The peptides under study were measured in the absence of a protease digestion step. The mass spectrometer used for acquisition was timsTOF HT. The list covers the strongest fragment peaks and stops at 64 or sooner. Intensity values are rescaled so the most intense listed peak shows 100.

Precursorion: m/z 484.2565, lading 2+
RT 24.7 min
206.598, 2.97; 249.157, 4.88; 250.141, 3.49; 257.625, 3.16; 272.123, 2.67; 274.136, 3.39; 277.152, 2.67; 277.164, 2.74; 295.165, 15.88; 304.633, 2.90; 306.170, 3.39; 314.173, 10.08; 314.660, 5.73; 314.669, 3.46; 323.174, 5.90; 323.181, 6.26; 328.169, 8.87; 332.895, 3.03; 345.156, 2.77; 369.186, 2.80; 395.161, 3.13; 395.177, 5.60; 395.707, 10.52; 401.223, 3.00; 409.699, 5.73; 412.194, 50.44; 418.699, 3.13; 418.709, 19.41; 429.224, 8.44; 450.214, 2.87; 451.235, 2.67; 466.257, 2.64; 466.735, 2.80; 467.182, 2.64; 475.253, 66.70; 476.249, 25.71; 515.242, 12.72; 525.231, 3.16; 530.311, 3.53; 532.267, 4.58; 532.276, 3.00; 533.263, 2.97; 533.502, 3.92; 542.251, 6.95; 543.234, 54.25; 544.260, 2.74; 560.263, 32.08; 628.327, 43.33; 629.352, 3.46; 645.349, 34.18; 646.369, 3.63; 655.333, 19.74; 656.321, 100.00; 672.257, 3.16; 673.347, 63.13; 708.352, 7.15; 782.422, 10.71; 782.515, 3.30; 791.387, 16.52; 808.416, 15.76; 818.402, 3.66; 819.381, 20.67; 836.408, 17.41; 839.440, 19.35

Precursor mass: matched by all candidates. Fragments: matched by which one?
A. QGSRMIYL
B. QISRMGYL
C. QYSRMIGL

QGSRMIYL, listed as A. Matched b and y ion counts: 8 for A, 5 for B and 3 for C.

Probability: 99%
Matched peaks: 206.598 b4-NH3++; 272.123 b5-NH3++; 295.165 y2; 328.169 b6-H2O++; 409.699 b7-H2O++; 412.194 b4-NH3; 418.709 b7++; 429.224 b4; 475.253 p-H2O++; 532.267 a5; 542.251 b5-H2O; 543.234 b5-NH3; 560.263 b5; 645.349 a6; 655.333 b6-H2O; 656.321 b6-NH3; 673.347 b6; 782.422 y6; 808.416 a7; 818.402 b7-H2O; 819.381 b7-NH3; 836.408 b7; 839.440 y7